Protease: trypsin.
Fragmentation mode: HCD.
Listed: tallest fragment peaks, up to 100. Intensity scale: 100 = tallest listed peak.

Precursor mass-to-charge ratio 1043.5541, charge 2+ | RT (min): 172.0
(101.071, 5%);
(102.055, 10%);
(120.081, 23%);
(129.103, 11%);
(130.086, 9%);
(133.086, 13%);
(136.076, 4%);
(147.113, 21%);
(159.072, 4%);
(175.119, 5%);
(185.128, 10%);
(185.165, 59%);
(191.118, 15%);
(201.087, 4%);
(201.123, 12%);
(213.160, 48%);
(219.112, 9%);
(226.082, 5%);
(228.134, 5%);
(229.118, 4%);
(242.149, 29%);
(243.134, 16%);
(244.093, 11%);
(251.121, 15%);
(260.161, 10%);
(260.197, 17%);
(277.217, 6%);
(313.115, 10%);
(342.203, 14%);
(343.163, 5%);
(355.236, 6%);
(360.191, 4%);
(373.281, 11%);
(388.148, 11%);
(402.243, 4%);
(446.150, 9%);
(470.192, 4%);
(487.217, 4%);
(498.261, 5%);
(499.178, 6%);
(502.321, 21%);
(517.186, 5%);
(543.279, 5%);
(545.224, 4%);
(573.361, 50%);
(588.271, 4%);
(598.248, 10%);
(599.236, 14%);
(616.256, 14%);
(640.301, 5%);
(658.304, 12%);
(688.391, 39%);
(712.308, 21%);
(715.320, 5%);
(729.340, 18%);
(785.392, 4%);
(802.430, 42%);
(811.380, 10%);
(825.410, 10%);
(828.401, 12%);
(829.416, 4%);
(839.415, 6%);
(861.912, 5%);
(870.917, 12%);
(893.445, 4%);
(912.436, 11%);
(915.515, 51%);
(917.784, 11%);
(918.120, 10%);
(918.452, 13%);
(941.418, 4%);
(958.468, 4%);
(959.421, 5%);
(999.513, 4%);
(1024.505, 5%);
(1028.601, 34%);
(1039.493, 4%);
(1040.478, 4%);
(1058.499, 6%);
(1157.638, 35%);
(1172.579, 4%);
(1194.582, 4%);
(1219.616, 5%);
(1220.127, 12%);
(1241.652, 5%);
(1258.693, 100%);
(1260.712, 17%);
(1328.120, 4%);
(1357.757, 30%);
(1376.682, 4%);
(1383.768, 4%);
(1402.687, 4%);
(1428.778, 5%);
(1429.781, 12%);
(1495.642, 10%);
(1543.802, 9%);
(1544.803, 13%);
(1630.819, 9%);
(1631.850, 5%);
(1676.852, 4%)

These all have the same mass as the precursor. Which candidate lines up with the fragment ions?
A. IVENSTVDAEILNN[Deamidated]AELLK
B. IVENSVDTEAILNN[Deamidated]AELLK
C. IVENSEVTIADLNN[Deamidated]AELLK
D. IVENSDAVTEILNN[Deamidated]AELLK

Answer: D, IVENSDAVTEILNN[Deamidated]AELLK. Matches (b and y ions) = 15 for A, 14 for B, 12 for C and 20 for D.

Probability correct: 0.98
Marked peaks: y11 1258.693, a2 185.165, y8 915.515, y5 573.361, b2 213.160, y7 802.430, y6 688.391, y10 1157.638, y9 1028.601, y12 1357.757, y4 502.321, b7-NH3 712.308, y1 147.113, b7 729.340, y2 260.197, internal EI 243.134, b3 342.203, b8 828.401, internal VT 201.123, b6 658.304, internal EN 244.093, y1-H2O 129.103, y3 373.281, internal NSDA 388.148, b9-NH3 912.436, Imm-E 102.055, b8-NH3 811.380, internal ENSD 446.150, y1-NH3 130.086, b10 1058.499, y13 1428.778, y11-NH3 1241.652, b5 543.279, internal VEN 343.163, internal EN-H2O 226.082, internal LN 228.134, b6-H2O 640.301, internal VE 229.118, b10-H2O 1040.478, internal AE 201.087